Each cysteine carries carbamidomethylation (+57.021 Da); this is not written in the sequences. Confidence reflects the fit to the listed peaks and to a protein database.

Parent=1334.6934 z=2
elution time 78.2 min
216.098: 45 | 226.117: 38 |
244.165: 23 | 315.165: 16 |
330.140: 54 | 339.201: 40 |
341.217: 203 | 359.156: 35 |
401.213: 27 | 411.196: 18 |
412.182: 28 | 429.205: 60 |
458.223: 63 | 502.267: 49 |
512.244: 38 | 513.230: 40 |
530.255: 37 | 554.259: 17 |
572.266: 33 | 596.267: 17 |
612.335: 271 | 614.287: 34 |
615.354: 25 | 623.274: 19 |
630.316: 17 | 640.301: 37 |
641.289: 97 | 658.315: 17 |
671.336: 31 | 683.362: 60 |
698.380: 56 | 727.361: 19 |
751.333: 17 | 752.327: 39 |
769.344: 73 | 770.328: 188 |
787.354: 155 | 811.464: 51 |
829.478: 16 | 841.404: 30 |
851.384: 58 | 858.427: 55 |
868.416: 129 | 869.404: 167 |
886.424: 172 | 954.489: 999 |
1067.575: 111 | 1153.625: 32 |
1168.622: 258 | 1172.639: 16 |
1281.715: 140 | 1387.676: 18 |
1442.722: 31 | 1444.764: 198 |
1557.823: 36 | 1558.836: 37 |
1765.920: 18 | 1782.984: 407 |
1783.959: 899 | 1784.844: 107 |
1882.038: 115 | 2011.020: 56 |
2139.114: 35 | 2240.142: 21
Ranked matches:
#1 NTGGVTGAEVPQLYITLPSSAPSSPPK (99%)
Chemical formula: C118H190N30O40
Theoretical neutral mass: 2667.3756 Da
Intensity explained: 73%
Backbone bonds with an ion: 17 of 26
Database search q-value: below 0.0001
Taxon: Sordaria macrospora
Peak assignments:
216.098: b2
226.117: int PQ
244.165: y2
315.165: int TGGV
330.140: b4
339.201: int PQL
341.217: y3
359.156: int TGAE
401.213: a5
411.196: b5-H2O
412.182: b5-NH3
429.205: b5
502.267: int PQLY
512.244: b6-H2O
513.230: b6-NH3
530.255: b6
612.335: y6
630.316: a8
640.301: b8-H2O
641.289: b8-NH3
658.315: b8
683.362: y7
769.344: b9-H2O
770.328: b9-NH3
787.354: b9
858.427: a10
868.416: b10-H2O
869.404: b10-NH3
886.424: b10
954.489: y10
1067.575: y11
1168.622: y12
1281.715: y13
1387.676: b14
1444.764: y14
1557.823: y15
1558.836: y15 isotope
1765.920: y17-NH3
1782.984: y17
1882.038: y18
2139.114: y21
2240.142: y22

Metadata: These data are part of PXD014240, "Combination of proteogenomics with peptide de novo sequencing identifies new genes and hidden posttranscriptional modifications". The analysed material came from Sordaria macrospora. Proteogenomics study refining the genome annotation of the model fungus Sordaria macrospora by combining database searches, six-frame translation and de novo peptide sequencing. Wild-type mycelium was grown in different media (BMM, CM, SWG) and for different times (2 to 7 days) to cover developmental and physiological states, including detection of A-to-I RNA editing events. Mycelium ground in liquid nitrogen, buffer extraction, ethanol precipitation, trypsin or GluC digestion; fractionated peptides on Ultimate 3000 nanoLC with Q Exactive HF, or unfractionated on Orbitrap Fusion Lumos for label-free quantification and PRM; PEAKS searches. Sample conditions: strain: R19027 (wild type); genotype: wild type; genome: PRJNA391581; material: mycelium; time: 7 days; medium: BMM liquid medium; method: trypsin digestion, pH 8. Enzyme used for proteolysis: trypsin.